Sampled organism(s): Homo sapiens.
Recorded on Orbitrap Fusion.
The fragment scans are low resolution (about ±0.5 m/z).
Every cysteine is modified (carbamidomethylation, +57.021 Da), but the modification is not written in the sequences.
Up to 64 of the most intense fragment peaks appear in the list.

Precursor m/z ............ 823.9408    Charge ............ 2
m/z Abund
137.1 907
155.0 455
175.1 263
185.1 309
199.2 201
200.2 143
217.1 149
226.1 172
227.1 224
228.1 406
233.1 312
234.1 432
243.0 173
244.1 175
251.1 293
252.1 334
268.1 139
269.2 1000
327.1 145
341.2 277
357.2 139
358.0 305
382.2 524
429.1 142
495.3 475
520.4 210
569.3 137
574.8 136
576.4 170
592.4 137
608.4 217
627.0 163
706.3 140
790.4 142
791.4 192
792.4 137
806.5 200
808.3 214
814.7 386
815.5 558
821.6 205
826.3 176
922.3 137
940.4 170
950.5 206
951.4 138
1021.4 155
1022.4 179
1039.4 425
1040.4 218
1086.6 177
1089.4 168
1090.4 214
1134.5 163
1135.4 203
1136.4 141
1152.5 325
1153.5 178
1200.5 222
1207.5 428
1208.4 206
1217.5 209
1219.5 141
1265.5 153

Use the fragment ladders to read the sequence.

The uncharged mass of the precursor at m/z 823.9408 (2+) is 1645.867 Da.

y ladder from the C-terminus, baseline water + proton = 19.018:
y 155.0: +136.0 = a gap (residues unknown)
y 269.2: +114.2 = N
y 382.2: +113.0 = L/I
y 495.3: +113.1 = L/I
y 608.4: +113.1 = L/I
y 821.6: +213.2 = a mass that would fit G + R, or N + V
y 950.5: +128.9 = E
y 1086.6: +136.1 = a gap (residues unknown)
y 1200.5: +113.9 = N
From the end of the y ladder to the whole peptide (MH+): 446.4 = a gap (residues unknown)

b ions read from the N-terminal end; the starting point is a proton (1.007):
b 826.3: +825.3 = a gap (residues unknown)
b 940.4: +114.1 = N
b 1039.4: +99.0 = V
b 1152.5: +113.1 = L/I
b 1265.5: +113.0 = L/I
Taking water and the last b ion from MH+ leaves 363.4 = a gap (residues unknown)

Sequence with mass gaps: [446.4]N[136.1]ENVLLLN[136.0]. Each L may be isoleucine.

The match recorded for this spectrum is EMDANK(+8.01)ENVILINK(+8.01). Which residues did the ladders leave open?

- EMDA: calculated 446.147, observed 446.4
- K(+8.01): calculated 136.109, observed 136.1
- K(+8.01): calculated 136.109, observed 136.0
Whole peptide: calculated 1645.868 Da, measured 1645.867.

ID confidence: 0.99
Assigned peaks: 155.0 = y1 +K(+8.01) | 269.2 = y2 +N | 382.2 = y3 +I | 495.3 = y4 +L | 608.4 = y5 +I | 821.6 = y7 +NV | 950.5 = y8 +E | 1086.6 = y9 +K(+8.01) | 1200.5 = y10 +N | 826.3 = b7 | 940.4 = b8 +N | 1039.4 = b9 +V | 520.4 = b9++ | 1152.5 = b10 +I | 1265.5 = b11 +L | 137.1 = y1-H2O | 251.1 = y2-H2O | 252.1 = y2-NH3 | 243.0 = b2-H2O | 358.0 = b3-H2O | 429.1 = b4-H2O | 808.3 = b7-H2O | 922.3 = b8-H2O | 1021.4 = b9-H2O | 1022.4 = b9-NH3 | 1134.5 = b10-H2O | 1135.4 = b10-NH3 | 233.1 = a2 | 814.7 = p-H2O++ | 951.4 = y8 isotope | 1040.4 = b9 isotope | 1136.4 = b10-NH3 isotope | 1153.5 = b10 isotope